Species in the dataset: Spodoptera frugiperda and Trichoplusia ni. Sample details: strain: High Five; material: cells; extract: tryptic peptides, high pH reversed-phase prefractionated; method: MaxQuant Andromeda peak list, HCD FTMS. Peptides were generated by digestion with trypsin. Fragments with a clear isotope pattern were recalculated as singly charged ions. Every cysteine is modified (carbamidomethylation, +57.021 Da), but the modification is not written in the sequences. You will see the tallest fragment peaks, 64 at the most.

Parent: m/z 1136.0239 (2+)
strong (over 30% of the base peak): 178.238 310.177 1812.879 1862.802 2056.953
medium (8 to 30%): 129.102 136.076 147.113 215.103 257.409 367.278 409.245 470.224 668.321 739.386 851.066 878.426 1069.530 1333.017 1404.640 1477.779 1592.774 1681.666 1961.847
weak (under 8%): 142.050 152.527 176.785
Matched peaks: 147.113 (y1) | 310.177 (y2) | 409.245 (y3) | 668.321 (y6) | 1477.779 (y14) | 739.386 (y14^2) | 1592.774 (y15) | 878.426 (y16^2) | 1812.879 (y17) | 2056.953 (y19) | 215.103 (b2) | 1862.802 (b18) | 129.102 (y1-18) | 470.224 (int. PLGSD) | 136.076 (imm. Y)
Peptide call: VDEN(+0.98)GYDSELRGGPLGSDVYK - probable, 90%
Elemental formula: C97H147N25O38; Explained intensity: 72%; Observed mass: 2270.033 Da